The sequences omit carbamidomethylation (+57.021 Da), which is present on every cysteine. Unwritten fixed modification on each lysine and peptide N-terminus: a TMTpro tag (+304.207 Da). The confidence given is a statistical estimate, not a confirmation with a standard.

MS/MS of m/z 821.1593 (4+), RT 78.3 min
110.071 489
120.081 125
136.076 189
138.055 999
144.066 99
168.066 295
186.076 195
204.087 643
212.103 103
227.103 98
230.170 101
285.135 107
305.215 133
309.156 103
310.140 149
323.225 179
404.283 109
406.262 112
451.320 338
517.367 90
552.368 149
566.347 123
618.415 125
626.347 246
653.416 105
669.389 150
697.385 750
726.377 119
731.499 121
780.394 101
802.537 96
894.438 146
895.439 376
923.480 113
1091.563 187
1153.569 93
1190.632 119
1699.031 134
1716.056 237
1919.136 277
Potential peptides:
1) VLTLANFTTK with an N-glycan of about 1566 Da, composition not settled | 90%
Observed mass: 3280.608 Da
Interpreted peaks: 120.081 = immonium F, 138.055 = HexNAc fragment oxonium, 144.066 = HexNAc fragment oxonium, 168.066 = HexNAc-2H2O oxonium, 186.076 = HexNAc-H2O oxonium, 204.087 = HexNAc oxonium, 305.215 = tag ion, 404.283 = b1, 451.320 = y1, 517.367 = b2, 552.368 = y2, 618.415 = b3, 653.416 = y3, 731.499 = b4, 802.537 = b5, 1716.056 = Y0, 1919.136 = Y1

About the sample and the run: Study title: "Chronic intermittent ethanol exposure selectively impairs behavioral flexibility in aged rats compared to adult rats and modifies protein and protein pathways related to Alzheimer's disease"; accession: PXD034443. The sample was sourced from Rattus norvegicus. Sample conditions: material: hippocampus; time: young adult (8 weeks old at start); tmt mix: ethanol gavage and water gavage rats; fraction: 19. The enzyme used for digestion was trypsin. Instrument for these spectra: Q Exactive HF.